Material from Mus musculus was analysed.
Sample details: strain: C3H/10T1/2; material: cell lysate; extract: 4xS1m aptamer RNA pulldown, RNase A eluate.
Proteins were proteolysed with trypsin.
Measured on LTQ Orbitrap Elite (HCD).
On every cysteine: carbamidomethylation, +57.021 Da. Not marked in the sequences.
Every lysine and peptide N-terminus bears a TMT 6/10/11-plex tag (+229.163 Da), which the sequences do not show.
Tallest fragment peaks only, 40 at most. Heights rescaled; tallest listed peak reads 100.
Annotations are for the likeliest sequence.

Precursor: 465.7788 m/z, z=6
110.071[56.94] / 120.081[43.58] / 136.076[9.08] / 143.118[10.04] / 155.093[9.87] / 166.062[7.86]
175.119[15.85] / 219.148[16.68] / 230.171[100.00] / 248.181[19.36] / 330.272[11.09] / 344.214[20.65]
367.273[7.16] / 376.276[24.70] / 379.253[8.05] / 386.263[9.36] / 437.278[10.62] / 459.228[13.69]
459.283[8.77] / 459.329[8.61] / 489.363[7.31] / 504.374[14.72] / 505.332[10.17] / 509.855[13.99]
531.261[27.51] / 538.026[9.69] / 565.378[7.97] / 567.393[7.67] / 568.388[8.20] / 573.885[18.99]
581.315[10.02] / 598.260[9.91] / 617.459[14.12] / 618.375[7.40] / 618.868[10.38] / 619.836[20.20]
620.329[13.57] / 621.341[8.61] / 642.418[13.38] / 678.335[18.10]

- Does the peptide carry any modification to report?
  No, there is none to report.

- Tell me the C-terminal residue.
  Lysine, i.e. K.

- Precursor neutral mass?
  Evaluating 6 × (m/z − 1.00728) gives 2788.629 Da.

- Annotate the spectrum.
  * 376.276 = y1 +K
* 367.273 = y2^2 +K
* 459.329 = y4^2 +AI
* 509.855 = y5^2 +T
* 573.885 = y6^2 +Q
* 642.418 = y7^2 +H
* 344.214 = b1 +N
* 459.283 = b4^2 +DTK
* 581.315 = b6^2 +ED
* 565.378 = y6-17^2
* 110.071 = immonium H
* 120.081 = immonium F
* 230.171 = intact tag

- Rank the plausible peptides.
  NDTKEDVFVHQTAIKK (confident)